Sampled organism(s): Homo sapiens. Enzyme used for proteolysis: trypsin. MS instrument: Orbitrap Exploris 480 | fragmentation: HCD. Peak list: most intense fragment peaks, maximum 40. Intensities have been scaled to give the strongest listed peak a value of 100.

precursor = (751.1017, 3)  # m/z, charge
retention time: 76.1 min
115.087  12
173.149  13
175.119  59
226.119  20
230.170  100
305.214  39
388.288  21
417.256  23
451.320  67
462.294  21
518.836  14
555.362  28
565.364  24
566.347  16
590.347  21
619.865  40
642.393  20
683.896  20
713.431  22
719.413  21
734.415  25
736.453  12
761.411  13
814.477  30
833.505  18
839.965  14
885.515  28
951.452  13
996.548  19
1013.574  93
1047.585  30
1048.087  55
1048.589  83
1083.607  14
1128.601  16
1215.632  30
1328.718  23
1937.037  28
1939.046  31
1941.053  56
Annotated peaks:
175.12  y1
555.36  y5
642.39  y6
713.43  y7
814.48  y8
885.52  y9
1013.57  y10
1128.60  y11
1215.63  y12
1328.72  y13
462.29  b3^2+
518.84  b4^2+
619.87  b6^2+
683.90  b7^2+
719.41  b8^2+
996.55  y10-NH3
839.97  b11-H2O^2+
305.21  cleaved tag
Assignment: [TMTpro]-GK[TMTpro]ELSDQATASPIVAR, probability 0.99
Mods: a TMTpro tag on the N-terminus and a TMTpro tag on K2
Calculated mass: 2250.2829 Da
Intensity explained: 44%
Backbone bonds with an ion: 10 of 15
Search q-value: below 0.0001
Taxon: Homo sapiens
Order not fixed by the main ion series: G1-E3, P12-A15